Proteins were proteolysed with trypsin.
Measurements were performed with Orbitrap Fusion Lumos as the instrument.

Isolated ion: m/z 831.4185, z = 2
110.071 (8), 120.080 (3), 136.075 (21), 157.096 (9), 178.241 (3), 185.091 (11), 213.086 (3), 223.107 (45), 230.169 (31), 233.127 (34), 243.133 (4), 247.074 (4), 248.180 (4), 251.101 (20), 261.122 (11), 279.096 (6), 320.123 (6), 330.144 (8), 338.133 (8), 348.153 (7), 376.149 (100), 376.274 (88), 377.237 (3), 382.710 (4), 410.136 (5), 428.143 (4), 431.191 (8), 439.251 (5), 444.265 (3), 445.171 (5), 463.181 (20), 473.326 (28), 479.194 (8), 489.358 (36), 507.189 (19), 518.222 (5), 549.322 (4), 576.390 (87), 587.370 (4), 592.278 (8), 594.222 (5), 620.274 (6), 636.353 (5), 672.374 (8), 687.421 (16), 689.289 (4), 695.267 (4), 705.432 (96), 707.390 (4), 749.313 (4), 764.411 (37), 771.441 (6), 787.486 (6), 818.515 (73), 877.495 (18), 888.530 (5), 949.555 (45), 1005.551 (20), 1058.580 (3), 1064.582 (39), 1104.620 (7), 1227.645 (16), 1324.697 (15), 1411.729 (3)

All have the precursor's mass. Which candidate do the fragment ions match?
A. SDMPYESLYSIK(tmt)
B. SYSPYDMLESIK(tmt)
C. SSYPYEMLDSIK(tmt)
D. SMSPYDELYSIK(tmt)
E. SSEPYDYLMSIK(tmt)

Pick B, SYSPYDMLESIK(tmt). Counting the matched b and y ions gives 4 for A, 12 for B, 7 for C, 3 for D and 3 for E.

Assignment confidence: 99%
Assigned peaks:
imm Y	136.075
int. SP-CO	157.096
int. SP	185.091
a(2)	223.107
cleaved tag	230.169
int. PY-CO	233.127
int. LE	243.133
int. DM	247.074
b(2)	251.101
int. PY	261.122
int. YD	279.096
b(3)-H2O	320.123
int. YSP-H2O	330.144
b(3)	338.133
int. YSP	348.153
int. PYD	376.149
y(1)	376.274
int. YDM	410.136
int. SPYD	463.181
y(2)	489.358
int. PYDM	507.189
y(3)	576.390
int. PYDML	620.274
y(4)-H2O	687.421
b(6)-H2O	695.267
y(4)	705.432
int. PYDMLE	749.313
y(5)	818.515
y(6)	949.555
y(7)	1064.582
y(8)	1227.645
y(9)	1324.697
y(10)	1411.729